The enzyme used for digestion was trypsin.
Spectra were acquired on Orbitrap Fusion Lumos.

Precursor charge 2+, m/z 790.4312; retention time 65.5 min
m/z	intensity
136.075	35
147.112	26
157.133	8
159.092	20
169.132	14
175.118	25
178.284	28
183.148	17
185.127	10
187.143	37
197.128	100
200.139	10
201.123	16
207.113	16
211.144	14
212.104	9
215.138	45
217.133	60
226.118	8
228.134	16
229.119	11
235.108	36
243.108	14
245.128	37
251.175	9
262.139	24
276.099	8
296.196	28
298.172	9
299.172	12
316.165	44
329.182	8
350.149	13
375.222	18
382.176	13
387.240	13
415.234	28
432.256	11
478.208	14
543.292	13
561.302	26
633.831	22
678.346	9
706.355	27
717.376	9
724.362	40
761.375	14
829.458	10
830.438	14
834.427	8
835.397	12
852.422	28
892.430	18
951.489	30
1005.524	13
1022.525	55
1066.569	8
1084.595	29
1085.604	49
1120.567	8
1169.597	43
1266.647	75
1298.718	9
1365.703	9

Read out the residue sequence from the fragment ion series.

The precursor at m/z 790.4312, charge 2+, has a neutral mass of 1578.848 Da.

The y ladder begins at 19.018 (water plus a proton) and is read from the C-terminus:
y1 147.112: +128.094 = K
y2 262.139: +115.027 = D
y3 375.222: +113.083 = L/I
y4 561.302: +186.080 = W
y5 724.362: +163.060 = Y
y6 852.422: +128.060 = Q
y7 951.489: +99.067 = V
y8 1022.525: +71.036 = A
y9 1169.597: +147.072 = F
y10 1266.647: +97.050 = P
The whole peptide (MH+) lies 313.21 above the last y ion, matching a gap (residues unknown)

These singly charged ions give only part of the sequence: [313.21 Da]PFAVQYWLDK. Each L may be isoleucine.

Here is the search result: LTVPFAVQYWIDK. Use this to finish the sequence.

- LTV: calculated 313.200, observed 313.21
Its calculated mass is 1578.845 Da, and the precursor gives 1578.848.

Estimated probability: 99%
Annotation: immonium Y 136.075 | y_1 147.112 | immonium W 159.092 | a_2 187.143 | b_2-H2O 197.128 | int. VQ-CO 200.139 | int. TV 201.123 | b_2 215.138 | int. PF-CO 217.133 | int. VQ 228.134 | int. ID 229.119 | int. PF 245.128 | y_2 262.139 | b_3-H2O 296.196 | int. TVP 298.172 | int. AVQ 299.172 | int. PFA 316.165 | int. YW 350.149 | y_3 375.222 | int. VPFA 415.234 | int. QYW 478.208 | y_4-H2O 543.292 | y_4 561.302 | y_10 2+ 633.831 | y_5-H2O 706.355 | y_5 724.362 | y_6-NH3 835.397 | y_6 852.422 | y_7 951.489 | y_8 1022.525 | y_9 1169.597 | y_10 1266.647